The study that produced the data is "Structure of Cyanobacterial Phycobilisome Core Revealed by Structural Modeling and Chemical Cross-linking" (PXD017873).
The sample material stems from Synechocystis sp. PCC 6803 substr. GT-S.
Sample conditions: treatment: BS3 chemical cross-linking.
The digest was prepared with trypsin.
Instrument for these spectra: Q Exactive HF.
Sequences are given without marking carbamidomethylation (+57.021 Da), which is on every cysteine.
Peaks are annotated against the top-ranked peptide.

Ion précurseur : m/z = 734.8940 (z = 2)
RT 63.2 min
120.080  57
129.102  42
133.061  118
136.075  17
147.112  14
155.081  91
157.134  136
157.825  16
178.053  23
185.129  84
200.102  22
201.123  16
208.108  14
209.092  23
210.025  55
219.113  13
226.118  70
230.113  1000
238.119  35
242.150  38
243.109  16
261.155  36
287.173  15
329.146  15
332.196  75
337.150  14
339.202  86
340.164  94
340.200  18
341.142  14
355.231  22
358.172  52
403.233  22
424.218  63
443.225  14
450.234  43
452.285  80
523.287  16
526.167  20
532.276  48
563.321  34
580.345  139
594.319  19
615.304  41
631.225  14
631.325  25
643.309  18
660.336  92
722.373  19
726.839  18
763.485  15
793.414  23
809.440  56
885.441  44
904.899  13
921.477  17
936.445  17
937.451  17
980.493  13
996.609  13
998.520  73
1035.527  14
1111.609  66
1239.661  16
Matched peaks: y2 +GG (133.061); y3 +P (230.113); y4 +Q (358.172); y8 (809.440); b2 +AL (185.129); b3 +F (332.196); b4 +A (403.233); b5 +E (532.276); b6 +Q (660.336); b8 +PQ (885.441); b9 +L (998.520); b10 +I (1111.609); b11 +Q (1239.661); y4-H2O (340.164); y4-NH3 (341.142); b6-NH3 (643.309); a2 (157.134); PG internal (155.081); FA internal (219.113); QP internal (226.118); QL internal (242.150); AEQ internal (329.146); PQL internal (339.202); QLI internal (355.231); PQLI internal (452.285); PQLIQ internal (580.345); immonium F (120.080)
Possible peptides:
* ALFAEQPQLIQPGG	very high
Mods: none
Molecular formula: C67H105N17O20
Matched intensity: 76%
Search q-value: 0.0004
Protein: C-phycocyanin beta subunit (cpcB, Q54714)
Taxon: Synechocystis sp.
Precursor neutral mass: 1467.773 Da
Order not shown by the fragments: A1-L2, P7-Q8